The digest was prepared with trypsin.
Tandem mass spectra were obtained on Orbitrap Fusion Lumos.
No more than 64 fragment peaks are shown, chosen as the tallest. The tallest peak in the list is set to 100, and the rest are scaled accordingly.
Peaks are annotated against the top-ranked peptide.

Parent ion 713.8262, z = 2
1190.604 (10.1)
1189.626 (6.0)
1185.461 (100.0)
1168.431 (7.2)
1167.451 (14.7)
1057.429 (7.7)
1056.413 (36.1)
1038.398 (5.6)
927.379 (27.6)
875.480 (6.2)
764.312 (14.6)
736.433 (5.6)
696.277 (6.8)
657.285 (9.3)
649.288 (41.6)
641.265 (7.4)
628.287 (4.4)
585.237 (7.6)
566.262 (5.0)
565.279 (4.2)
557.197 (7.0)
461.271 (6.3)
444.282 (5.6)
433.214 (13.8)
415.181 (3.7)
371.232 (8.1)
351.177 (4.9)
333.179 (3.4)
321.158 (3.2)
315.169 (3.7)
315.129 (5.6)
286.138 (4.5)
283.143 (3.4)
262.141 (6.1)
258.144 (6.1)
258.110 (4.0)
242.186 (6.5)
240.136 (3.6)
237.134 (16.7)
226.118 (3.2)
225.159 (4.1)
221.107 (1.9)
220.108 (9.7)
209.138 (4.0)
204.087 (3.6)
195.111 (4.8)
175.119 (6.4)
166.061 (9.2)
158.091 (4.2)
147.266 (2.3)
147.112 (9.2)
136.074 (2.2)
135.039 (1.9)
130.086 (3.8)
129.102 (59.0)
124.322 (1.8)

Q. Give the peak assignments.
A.
y(1) +R 175.119
y(4) +GNS 433.214
y(6) +SE 649.288
y(7) +D 764.312
y(8) +Y 927.379
y(9) +E 1056.413
y(10) +E 1185.461
y(11)++ +K 657.285
b(2) +LK 242.186
b(3) +E 371.232
y(1)-NH3 158.091
y(10)-H2O 1167.451
y(10)-NH3 1168.431
b(2)-NH3 225.159
int. KE-H2O 240.136
int. KE 258.144
immonium Y 136.074

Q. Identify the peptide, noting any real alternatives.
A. LKEEYDSEGNSR (high)

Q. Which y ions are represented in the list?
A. y1, y4, y6, y7, y8, y9, y10 and y11.

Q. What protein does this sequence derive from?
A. Phosphatidylinositol-specific phospholipase C X domain-containing protein (g.3212, A0A1B6H4F5, Cuerna arida), residues 27 to 38.

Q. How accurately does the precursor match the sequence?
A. theoretical_mz=713.8259; error=+0.5 ppm.

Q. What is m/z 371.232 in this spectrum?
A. m/z 371.232 corresponds to b(3), i.e. the first 3 residues (LKE), charge 1+.